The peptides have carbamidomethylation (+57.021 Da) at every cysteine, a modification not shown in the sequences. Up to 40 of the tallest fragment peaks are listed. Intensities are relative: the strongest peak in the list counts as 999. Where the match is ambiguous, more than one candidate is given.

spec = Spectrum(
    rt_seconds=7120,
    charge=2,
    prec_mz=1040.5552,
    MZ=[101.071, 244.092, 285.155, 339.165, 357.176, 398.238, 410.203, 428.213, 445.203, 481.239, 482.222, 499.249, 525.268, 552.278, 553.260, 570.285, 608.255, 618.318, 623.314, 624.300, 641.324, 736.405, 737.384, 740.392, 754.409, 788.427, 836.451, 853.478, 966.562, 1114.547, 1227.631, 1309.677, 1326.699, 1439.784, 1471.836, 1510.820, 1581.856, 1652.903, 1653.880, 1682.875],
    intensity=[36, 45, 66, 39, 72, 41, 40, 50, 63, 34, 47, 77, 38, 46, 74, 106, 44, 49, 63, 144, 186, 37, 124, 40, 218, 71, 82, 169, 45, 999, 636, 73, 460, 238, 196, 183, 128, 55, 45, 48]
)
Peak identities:
* 618.318 = y5
* 788.427 = y7 +AV
* 1114.547 = y10 +PND
* 1227.631 = y11 +L
* 1326.699 = y12 +V
* 1439.784 = y13 +L
* 1510.820 = y14 +A
* 1581.856 = y15 +A
* 1652.903 = y16 +A
* 244.092 = b2 +EN
* 357.176 = b3 +L
* 428.213 = b4 +A
* 499.249 = b5 +A
* 570.285 = b6 +A
* 641.324 = b7 +A
* 754.409 = b8 +L
* 853.478 = b9 +V
* 966.562 = b10 +L
* 1309.677 = y12-NH3
* 339.165 = b3-H2O
* 410.203 = b4-H2O
* 481.239 = b5-H2O
* 482.222 = b5-NH3
* 552.278 = b6-H2O
* 553.260 = b6-NH3
* 623.314 = b7-H2O
* 624.300 = b7-NH3
* 737.384 = b8-NH3
* 836.451 = b9-NH3
* 285.155 = int(AAAA)
Likeliest peptide: ENLAAAALVLPNDAVSELNR (prob. 0.98)
Chemical formula: C89H150N26O31
Theoretical neutral mass: 2079.0960 Da
Error: -0.1 ppm
Share of listed intensity explained: 89%
Precursor neutral mass: 2079.096 Da

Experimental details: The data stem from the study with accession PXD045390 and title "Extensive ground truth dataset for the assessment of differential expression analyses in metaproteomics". The protein sample was treated with trypsin for digestion. Fragmentation by HCD; spectra measured on Orbitrap Exploris 480.